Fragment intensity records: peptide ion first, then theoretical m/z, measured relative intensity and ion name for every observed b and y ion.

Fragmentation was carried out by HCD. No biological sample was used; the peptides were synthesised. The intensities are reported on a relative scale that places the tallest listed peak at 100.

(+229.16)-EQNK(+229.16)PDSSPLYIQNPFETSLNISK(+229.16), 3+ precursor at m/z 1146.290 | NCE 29
359.213=4 = b1
376.276=12 = y1
463.308=38 = y2
479.790=6 = b4^2
487.271=2 = b2
576.392=16 = y3
585.830=58 = b6^2
601.314=4 = b3
629.346=4 = b7^2
672.862=22 = b8^2
682.885=14 = y10^2
690.435=36 = y4
721.388=4 = b9^2
739.906=4 = y11^2
777.930=52 = b10^2
803.519=18 = y5
859.462=100 = b11^2
860.478=12 = y13^2
890.551=28 = y6
916.004=62 = b12^2
958.572=16 = b4
980.033=58 = b13^2
991.599=38 = y7
1037.054=84 = b14^2
1047.078=2 = y16^2
1085.581=4 = b15^2
1120.641=22 = y8
1159.115=6 = b16^2
1170.652=14 = b6
1223.636=12 = b17^2
1257.684=4 = b7
1267.710=12 = y9
1274.160=6 = b18^2
1317.676=4 = b19^2
1344.716=14 = b8
1364.762=82 = y10
1431.240=2 = b21^2
1478.805=28 = y11
1487.782=2 = b22^2
1554.853=8 = b10
1606.864=16 = y12
1717.916=8 = b11
1719.948=8 = y13
1831.000=8 = b12
1883.011=2 = y14
1959.059=4 = b13

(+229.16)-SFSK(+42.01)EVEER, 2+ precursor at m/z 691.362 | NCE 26
175.119=52 = y1
304.162=100 = y2
317.202=17 = b1
425.729=11 = b5^2
433.204=4 = y3
464.271=12 = b2
475.263=6 = b6^2
532.273=27 = y4
539.785=4 = b7^2
551.303=6 = b3
661.315=6 = y5
721.408=16 = b4
831.421=5 = y6
850.451=50 = b5
918.453=10 = y7
949.519=24 = b6
1065.521=17 = y8
1078.562=70 = b7
1207.604=27 = b8

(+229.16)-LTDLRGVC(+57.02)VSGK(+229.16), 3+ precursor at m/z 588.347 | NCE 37
343.254=6 = b1
376.276=5 = y1
414.761=5 = b5^2
433.297=8 = y2
443.271=1 = b6^2
444.302=3 = b2
520.329=23 = y3
546.313=1 = y8^2
559.329=62 = b3
572.821=2 = b8^2
602.855=100 = y9^2
619.398=8 = y4
622.355=1 = b9^2
660.369=2 = y10^2
665.871=1 = b10^2
672.413=3 = b4
694.382=1 = b11^2
710.893=6 = y11^2
779.428=10 = y5
878.497=2 = y6
935.518=7 = y7

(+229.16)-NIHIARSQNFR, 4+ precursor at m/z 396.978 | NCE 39
175.119=20 = y1
297.682=13 = b3^2
312.198=1 = b6^3
322.187=6 = y2
344.213=100 = b1
354.224=3 = b4^2
376.872=5 = y9^3
389.742=2 = b5^2
404.215=4 = y6^2
436.230=5 = y3
439.733=32 = y7^2
457.297=47 = b2
496.275=54 = y8^2
564.289=3 = y4
564.805=10 = y9^2
594.356=9 = b3
621.347=1 = y10^2
651.321=11 = y5

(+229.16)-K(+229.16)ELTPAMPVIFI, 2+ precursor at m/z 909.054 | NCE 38
279.170=11 = y2
549.850=81 = b6^2
587.428=10 = b1
615.370=100 = b7^2
663.896=21 = b8^2
713.431=24 = b9^2
716.471=8 = b2
769.973=2 = b10^2
829.555=8 = b3
930.602=19 = b4
1098.692=15 = b6
1229.733=18 = b7
1425.854=2 = b9

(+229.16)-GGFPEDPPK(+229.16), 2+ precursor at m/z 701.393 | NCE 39
287.192=10 = b1
344.213=26 = b2
376.276=88 = y1
473.328=41 = y2
491.282=41 = b3
570.381=100 = y3
588.334=1 = b4
717.377=8 = b5
832.404=55 = b6
911.504=2 = y6

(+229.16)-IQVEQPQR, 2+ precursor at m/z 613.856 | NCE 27
175.119=64 = y1
343.254=76 = b1
400.230=36 = y3
471.313=25 = b2
528.289=91 = y4
570.381=19 = b3
657.331=15 = y5
699.424=100 = b4
756.400=21 = y6
827.482=88 = b5
884.458=65 = y7
1052.594=41 = b7

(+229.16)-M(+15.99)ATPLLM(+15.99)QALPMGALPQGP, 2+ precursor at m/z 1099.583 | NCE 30
173.092=3 = y2
301.151=6 = y3
398.203=100 = y4
511.287=10 = y5
549.290=12 = b3
759.427=7 = b5
867.439=17 = y9
872.511=9 = b6
1019.547=7 = b7
1147.605=4 = b8
1218.642=16 = b9
1331.726=43 = b10
1687.878=4 = b14

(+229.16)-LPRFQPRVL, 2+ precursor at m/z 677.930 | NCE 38
132.102=4 = y1
231.170=11 = y2
343.254=100 = b1
372.242=5 = b4^2
436.271=7 = b5^2
484.324=18 = y4
484.798=5 = b6^2
506.806=35 = y8^2
562.848=94 = b7^2
596.408=6 = b3
612.383=28 = y5
743.477=6 = b4
759.451=15 = y6
871.535=7 = b5
1012.605=25 = y8